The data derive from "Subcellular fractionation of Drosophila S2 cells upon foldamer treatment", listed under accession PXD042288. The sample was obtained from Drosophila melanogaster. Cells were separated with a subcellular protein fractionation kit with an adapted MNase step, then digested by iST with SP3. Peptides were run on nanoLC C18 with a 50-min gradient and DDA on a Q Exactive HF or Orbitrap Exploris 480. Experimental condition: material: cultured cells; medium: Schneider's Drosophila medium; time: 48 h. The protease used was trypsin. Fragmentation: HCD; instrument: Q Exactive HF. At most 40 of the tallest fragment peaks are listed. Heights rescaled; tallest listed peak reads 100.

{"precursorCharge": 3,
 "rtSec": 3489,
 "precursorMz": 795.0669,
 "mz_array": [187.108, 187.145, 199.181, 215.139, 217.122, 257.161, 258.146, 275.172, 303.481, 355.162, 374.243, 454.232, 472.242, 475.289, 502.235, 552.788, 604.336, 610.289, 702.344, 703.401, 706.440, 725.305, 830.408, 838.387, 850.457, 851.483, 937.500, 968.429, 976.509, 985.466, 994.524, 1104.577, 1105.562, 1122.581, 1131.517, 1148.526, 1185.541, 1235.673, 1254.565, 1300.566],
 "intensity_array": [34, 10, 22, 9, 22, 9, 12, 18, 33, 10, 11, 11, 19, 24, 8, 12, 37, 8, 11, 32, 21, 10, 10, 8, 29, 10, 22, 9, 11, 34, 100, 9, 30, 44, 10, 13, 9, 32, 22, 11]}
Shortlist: {"SVVDAINDNGYLQGSFVETVQK": "almost certain, 99%"}
Calculated monoisotopic mass: 2382.1703 Da
Error: +3.6 ppm
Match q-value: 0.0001
Organism: Drosophila melanogaster
Neutral mass: 2382.179 Da
Order not fixed by the main ion series: S1-V2, V3-A5, I6-G10, S15-F16, Q21-K22
Ion assignments:
b2 187.108
y2-H2O 257.161
y2-NH3 258.146
y2 275.172
y3 374.243
b5-H2O 454.232
b5 472.242
y4 475.289
y10-H2O^2 552.788
y5 604.336
y6 703.401
y8 937.500
b10-NH3 968.429
y9-H2O 976.509
b10 985.466
y9 994.524
y10-H2O 1104.577
y10-NH3 1105.562
y10 1122.581
b11 1148.526
y11 1235.673